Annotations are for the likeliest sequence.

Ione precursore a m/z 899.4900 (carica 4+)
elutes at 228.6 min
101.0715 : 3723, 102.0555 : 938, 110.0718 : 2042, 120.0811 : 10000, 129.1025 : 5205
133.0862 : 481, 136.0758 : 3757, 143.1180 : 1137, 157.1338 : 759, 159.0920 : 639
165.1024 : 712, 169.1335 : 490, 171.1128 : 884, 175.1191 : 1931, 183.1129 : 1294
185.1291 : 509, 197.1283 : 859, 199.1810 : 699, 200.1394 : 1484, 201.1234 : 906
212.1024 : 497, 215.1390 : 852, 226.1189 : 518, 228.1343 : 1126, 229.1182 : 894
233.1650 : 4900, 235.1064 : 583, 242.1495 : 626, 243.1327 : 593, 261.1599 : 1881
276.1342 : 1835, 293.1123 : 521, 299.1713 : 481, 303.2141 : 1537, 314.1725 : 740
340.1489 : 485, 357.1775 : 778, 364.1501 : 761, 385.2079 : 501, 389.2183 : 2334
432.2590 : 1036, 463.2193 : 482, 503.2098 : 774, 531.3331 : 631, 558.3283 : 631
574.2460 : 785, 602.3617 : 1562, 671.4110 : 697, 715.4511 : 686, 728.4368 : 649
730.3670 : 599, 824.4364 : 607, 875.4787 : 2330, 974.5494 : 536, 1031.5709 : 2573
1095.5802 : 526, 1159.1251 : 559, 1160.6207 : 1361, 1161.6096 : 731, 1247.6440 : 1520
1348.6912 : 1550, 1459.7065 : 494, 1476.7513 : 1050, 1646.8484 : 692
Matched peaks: {"175.1191": "y1", "303.2141": "y2", "432.2590": "y3", "531.3331": "y4", "602.3617": "y5", "715.4511": "y6", "875.4787": "y7", "974.5494": "y8", "1031.5709": "y9", "1160.6207": "y10", "1247.6440": "y11", "1348.6912": "y12", "1476.7513": "y13", "1646.8484": "y15", "1159.1251": "y22^2", "261.1599": "b2", "389.2183": "b3", "1459.7065": "y13-NH3", "730.3670": "y13-NH3^2", "233.1650": "a2", "143.1180": "internal-LG-CO", "157.1338": "internal-AI-CO", "171.1128": "internal-LG", "185.1291": "internal-AI", "200.1394": "internal-QV-CO", "201.1234": "internal-VE-CO", "215.1390": "internal-IE-CO", "228.1343": "internal-QV", "229.1182": "internal-VE", "235.1064": "internal-YA", "242.1495": "internal-IQ", "243.1327": "internal-IE", "276.1342": "internal-FQ", "293.1123": "internal-EY", "299.1713": "internal-GIQ", "314.1725": "internal-AIE", "357.1775": "internal-QVE", "364.1501": "internal-EYA", "385.2079": "internal-AIEA", "463.2193": "internal-VEYA", "101.0715": "immonium Q", "102.0555": "immonium E", "120.0811": "immonium F", "136.0758": "immonium Y"}
Suggested sequence: LFQVEYAIEAIKLGSTAIGIQTSEGVC[+57.0215]LAVEKR at M+1, highly likely
Mods: carbamidomethylation on C27; Bonds covered: 17 of 32; Source protein: Proteasome subunit alpha type-5 (PSMA5, P28066); Taxon: Homo sapiens; Observed mass: 3593.931 Da (M+1 peak); Order not fixed by the main ion series: L1-F2, V4-I11, K12-I18, G19-I20

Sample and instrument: Derived from Homo sapiens. Peptides were generated by digestion with trypsin. Fragmented by HCD.